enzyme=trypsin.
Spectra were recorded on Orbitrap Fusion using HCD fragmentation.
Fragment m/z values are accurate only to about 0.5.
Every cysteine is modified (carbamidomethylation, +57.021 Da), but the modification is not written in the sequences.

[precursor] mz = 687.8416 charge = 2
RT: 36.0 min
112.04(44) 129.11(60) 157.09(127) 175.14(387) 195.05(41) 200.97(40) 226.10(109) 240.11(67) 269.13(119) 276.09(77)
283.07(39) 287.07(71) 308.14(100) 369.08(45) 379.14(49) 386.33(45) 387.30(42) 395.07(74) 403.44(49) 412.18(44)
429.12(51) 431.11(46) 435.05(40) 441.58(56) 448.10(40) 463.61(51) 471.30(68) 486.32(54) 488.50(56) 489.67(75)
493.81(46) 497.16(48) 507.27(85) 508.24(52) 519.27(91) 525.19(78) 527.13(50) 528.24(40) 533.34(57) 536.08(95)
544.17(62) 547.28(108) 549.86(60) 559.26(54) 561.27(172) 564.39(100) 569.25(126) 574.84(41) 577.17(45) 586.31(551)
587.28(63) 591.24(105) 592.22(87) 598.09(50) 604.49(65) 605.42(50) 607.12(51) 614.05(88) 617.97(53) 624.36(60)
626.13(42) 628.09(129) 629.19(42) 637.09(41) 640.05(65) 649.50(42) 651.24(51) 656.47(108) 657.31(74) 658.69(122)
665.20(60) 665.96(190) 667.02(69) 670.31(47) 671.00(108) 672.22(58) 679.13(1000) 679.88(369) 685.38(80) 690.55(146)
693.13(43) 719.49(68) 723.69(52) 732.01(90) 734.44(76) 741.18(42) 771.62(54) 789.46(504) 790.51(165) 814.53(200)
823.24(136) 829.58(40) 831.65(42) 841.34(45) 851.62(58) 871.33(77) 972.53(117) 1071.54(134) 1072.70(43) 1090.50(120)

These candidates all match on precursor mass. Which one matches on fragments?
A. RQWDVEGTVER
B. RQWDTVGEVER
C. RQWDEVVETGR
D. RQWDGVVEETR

The answer is A, RQWDVEGTVER. Match counts for b and y ions: 16 for A, 11 for B, 8 for C and 10 for D.

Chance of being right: 0.99
Peaks accounted for: a1 (129.11) | y1-H2O (157.09) | y1 (175.14) | b3 (471.30) | y4-H2O (486.32) | y5 (561.27) | b4-NH3 (569.25) | b4 (586.31) | b4 isotope (587.28) | prec-H2O++ (679.13) | b5 (685.38) | y7 (789.46) | y7 isotope (790.51) | b6 (814.53) | b8 (972.53) | b9 (1071.54) | b9 isotope (1072.70) | y9 (1090.50)